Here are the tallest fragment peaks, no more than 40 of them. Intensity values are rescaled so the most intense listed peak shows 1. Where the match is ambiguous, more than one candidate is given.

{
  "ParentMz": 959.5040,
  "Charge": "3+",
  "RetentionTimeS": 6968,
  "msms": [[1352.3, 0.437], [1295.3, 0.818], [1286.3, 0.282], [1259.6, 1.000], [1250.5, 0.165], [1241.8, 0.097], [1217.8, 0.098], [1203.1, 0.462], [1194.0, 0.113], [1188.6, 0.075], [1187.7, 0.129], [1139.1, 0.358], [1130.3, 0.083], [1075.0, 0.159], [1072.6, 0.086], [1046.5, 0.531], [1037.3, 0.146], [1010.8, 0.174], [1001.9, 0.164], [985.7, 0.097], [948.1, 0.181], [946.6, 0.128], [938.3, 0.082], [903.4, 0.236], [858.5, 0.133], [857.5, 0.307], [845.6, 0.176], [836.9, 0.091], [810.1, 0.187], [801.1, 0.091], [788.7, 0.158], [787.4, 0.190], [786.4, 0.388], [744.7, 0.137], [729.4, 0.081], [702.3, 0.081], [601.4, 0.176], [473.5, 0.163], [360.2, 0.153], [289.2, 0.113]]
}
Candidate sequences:
#1 K[TMT6plex]EEATPVSLSSFLADSQAGQQLANR | 0.95
#2 [TMT6plex]-KEEATPVSLSSFLADSQAGQQLANR | 0.05
Chemical formula: C120[13C]4H203N34[15N]O43
Calculated monoisotopic mass: 2875.4879 Da
Error: +0.8 ppm
Explained intensity: 56%
Bond coverage: 11 of 24
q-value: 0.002
Protein's organism: Paratrimastix pyriformis
Neutral mass: 2875.490 Da
Fragment assignments (first sequence): 289.2 = y2 +NR, 360.2 = y3 +A, 473.5 = y4 +L, 601.4 = y5 +Q, 729.4 = y6 +Q, 786.4 = y7 +G, 857.5 = y8 +A, 985.7 = y9 +Q, 1072.6 = y10 +S, 1187.7 = y11 +D, 810.1 = b13^2, 845.6 = b14^2 +A, 946.6 = b16^2 +DS, 1010.8 = b17^2 +Q, 1046.5 = b18^2 +A, 1075.0 = b19^2 +G, 1259.6 = b22^2 +QQL, 744.7 = b12-H2O^2, 801.1 = b13-H2O^2, 903.4 = b15^2 or y17^2, 787.4 = y7 isotope, 858.5 = y8 isotope, 1188.6 = y11 isotope

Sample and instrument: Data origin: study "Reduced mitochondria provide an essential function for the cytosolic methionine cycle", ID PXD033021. The origin of the sample is Paratrimastix pyriformis. Sample conditions: material: cells; tmt channels: differential centrifugation subcellular fractions (LOPIT). Proteolytic enzyme: trypsin. The fragmentation method was CID, and the measurements were made on Orbitrap Fusion. Fragments were measured at unit resolution, so match them within 0.5 m/z.